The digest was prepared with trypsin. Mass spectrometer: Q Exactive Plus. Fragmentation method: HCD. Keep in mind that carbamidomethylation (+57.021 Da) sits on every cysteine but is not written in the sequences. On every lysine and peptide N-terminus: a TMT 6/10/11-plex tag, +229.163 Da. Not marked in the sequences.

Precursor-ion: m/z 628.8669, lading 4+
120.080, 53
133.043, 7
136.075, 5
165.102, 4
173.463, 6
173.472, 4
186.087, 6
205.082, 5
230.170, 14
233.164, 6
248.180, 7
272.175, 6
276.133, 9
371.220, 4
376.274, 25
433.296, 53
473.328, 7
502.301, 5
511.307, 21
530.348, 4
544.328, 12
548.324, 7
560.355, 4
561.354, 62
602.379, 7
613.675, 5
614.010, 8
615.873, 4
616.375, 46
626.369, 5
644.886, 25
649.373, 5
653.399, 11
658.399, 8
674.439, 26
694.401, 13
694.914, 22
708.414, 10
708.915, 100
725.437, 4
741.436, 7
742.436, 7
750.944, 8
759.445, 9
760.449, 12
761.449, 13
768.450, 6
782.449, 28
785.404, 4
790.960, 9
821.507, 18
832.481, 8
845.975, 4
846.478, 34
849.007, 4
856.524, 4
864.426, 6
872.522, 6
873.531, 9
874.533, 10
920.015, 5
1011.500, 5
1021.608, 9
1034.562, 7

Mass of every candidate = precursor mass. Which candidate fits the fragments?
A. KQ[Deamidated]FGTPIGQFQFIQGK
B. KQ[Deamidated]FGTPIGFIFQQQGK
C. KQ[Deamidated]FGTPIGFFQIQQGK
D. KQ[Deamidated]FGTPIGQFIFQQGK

Choose A, KQ[Deamidated]FGTPIGQFQFIQGK.

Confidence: 0.95
Labelled peaks:
m/z 708.92: b9 2+
m/z 561.35: y3
m/z 120.08: imm(F)
m/z 433.30: y2
m/z 616.38: b7 2+
m/z 846.48: b11 2+
m/z 782.45: b10 2+
m/z 674.44: y4
m/z 644.89: b8 2+
m/z 376.27: y1
m/z 511.31: b5 2+
m/z 821.51: y5
m/z 230.17: tag ion
m/z 544.33: y3-NH3
m/z 1021.61: b5
m/z 276.13: int(QF)
m/z 186.09: int(GQ)
m/z 920.02: b12 2+
m/z 502.30: b5-H2O 2+